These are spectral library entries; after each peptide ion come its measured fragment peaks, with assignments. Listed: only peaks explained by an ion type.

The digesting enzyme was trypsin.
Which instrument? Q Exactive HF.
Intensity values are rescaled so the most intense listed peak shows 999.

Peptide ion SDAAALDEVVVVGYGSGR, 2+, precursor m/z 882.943
136.0756 ... 410 [Y immonium], 143.0814 ... 167 [AA internal], 175.1189 ... 302 [y1], 185.1285 ... 122 [AL internal]
203.0661 ... 264 [b2], 214.1185 ... 140 [AAA internal], 256.0919 ... 67 [b3-H2O], 258.1081 ... 122 [DAA internal]
274.1030 ... 698 [b3], 327.1295 ... 172 [b4-H2O], 344.1451 ... 53 [DEV internal], 345.1403 ... 408 [b4]
376.1937 ... 246 [y4], 388.1830 ... 66 [a5], 398.1663 ... 277 [b5-H2O], 416.1769 ... 538 [b5]
457.2278 ... 45 [LDEV internal], 501.2662 ... 52 [a6], 511.2521 ... 55 [b6-H2O], 529.2612 ... 133 [b6]
539.2565 ... 144 [y5], 579.2502 ... 49 [y6-NH3], 596.2785 ... 999 [y6], 695.3466 ... 664 [y7]
755.3176 ... 43 [b8-H2O], 773.3284 ... 109 [b8], 794.4149 ... 624 [y8], 854.3839 ... 41 [b9-H2O]
872.3964 ... 175 [b9], 893.4834 ... 837 [y9], 971.4581 ... 37 [b10], 992.5530 ... 443 [y10]
1121.5961 ... 369 [y11], 1218.6042 ... 43 [y12-H2O], 1236.6211 ... 843 [y12], 1349.7048 ... 543 [y13]
1420.7463 ... 216 [y14], 1421.7380 ... 275 [y14 iso1]
Confidence: 99%

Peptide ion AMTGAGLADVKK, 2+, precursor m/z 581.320
84.0813 ... 543 [K-NH3 immonium], 86.0969 ... 999 [L/I immonium], 129.1023 ... 893 [y1-H2O], 147.1127 ... 537 [y1]
159.0762 ... 203 [TG internal], 175.0899 ... 619 [a2], 203.0847 ... 436 [b2], 230.1136 ... 92 [TGA internal]
275.2076 ... 109 [y2], 304.1325 ... 63 [b3], 343.1421 ... 34 [b4-H2O], 357.1778 ... 61 [GLAD internal]
374.2760 ... 137 [y3], 401.2431 ... 59 [y8(2+)], 429.7556 ... 25 [y9(2+)], 471.2751 ... 36 [y10-H2O(2+)]
480.2798 ... 194 [y10(2+)], 489.3024 ... 67 [y4], 560.3394 ... 121 [y5], 572.3088 ... 81 [p-H2O(2+)]
673.4229 ... 55 [y6], 730.4449 ... 265 [y7], 801.4825 ... 104 [y8], 858.5034 ... 255 [y9]
959.5509 ... 356 [y10]
Confidence: 99%

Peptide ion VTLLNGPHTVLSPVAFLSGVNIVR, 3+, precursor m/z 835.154
173.1281 ... 53 [a2], 175.1189 ... 154 [y1], 191.1177 ... 63 [AF-CO internal], 197.1284 ... 120 [PV internal]
201.1234 ... 117 [b2], 219.1127 ... 243 [AF internal], 233.1648 ... 51 [FL-CO internal], 261.1593 ... 35 [FL internal]
268.1654 ... 148 [PVA internal], 274.1874 ... 49 [y2], 296.1962 ... 118 [b3-H2O], 332.1964 ... 36 [AFL internal]
415.2345 ... 28 [PVAF internal], 501.3145 ... 102 [y4], 600.3835 ... 98 [y5], 607.8500 ... 33 [b12-H2O(2+)]
608.3508 ... 34 [b12-H2O(2+) iso1], 616.8538 ... 60 [b12(2+)], 657.4046 ... 586 [y6], 665.3791 ... 44 [b13(2+)]
741.4308 ... 38 [b15-H2O(2+)], 744.4349 ... 999 [y7], 750.4305 ... 111 [b15(2+)], 832.4650 ... 58 [b8]
857.5197 ... 420 [y8], 933.5190 ... 47 [b9], 1004.5844 ... 392 [y9], 1014.5754 ... 43 [b10-H2O]
1032.5844 ... 140 [b10], 1075.6244 ... 243 [y10], 1145.6675 ... 129 [b11], 1174.6996 ... 43 [y11]
1214.6926 ... 141 [b12-H2O], 1215.6864 ... 142 [b12-H2O iso1], 1232.7037 ... 211 [b12], 1271.7510 ... 50 [y12]
1428.8179 ... 48 [b14], 1499.8524 ... 127 [b15]
Confidence: 99%

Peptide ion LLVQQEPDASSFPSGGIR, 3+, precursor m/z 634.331
175.1189 ... 303 [y1], 199.1805 ... 580 [a2], 227.1753 ... 292 [b2], 228.1343 ... 322 [GGI internal]
284.1241 ... 97 [PDA internal], 293.6686 ... 314 [y6(2+)], 315.1656 ... 38 [SGGI internal], 367.2038 ... 43 [y7(2+)]
402.2456 ... 94 [y4], 489.2777 ... 203 [y5], 569.3022 ... 36 [y6-NH3], 586.3306 ... 999 [y6]
711.4021 ... 108 [b6], 733.3981 ... 128 [y7], 820.4311 ... 110 [y8], 907.4624 ... 37 [y9]
923.4891 ... 106 [b8], 994.5219 ... 84 [b9], 1190.5796 ... 38 [y12]
Confidence: 99%

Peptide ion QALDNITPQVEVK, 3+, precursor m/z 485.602
101.0712 ... 278 [a1], 129.1022 ... 999 [y1-H2O], 147.1127 ... 742 [y1], 296.1597 ... 69 [b3-NH3]
313.1876 ... 71 [b3], 325.1866 ... 106 [PQV internal], 350.2046 ... 132 [y6(2+)], 357.2121 ... 99 [y3-H2O]
375.2245 ... 70 [y3], 410.2020 ... 37 [b4-H2O], 454.2285 ... 221 [PQVE internal], 474.2922 ... 114 [y4]
524.2456 ... 93 [b5-H2O], 525.2281 ... 109 [b5-NH3], 542.2571 ... 215 [b5], 553.2961 ... 88 [PQVEV internal]
585.3248 ... 33 [y5-NH3], 637.3307 ... 30 [b6-H2O], 638.3147 ... 80 [b6-NH3], 655.3421 ... 83 [b6]
699.4018 ... 520 [y6]
Confidence: 99%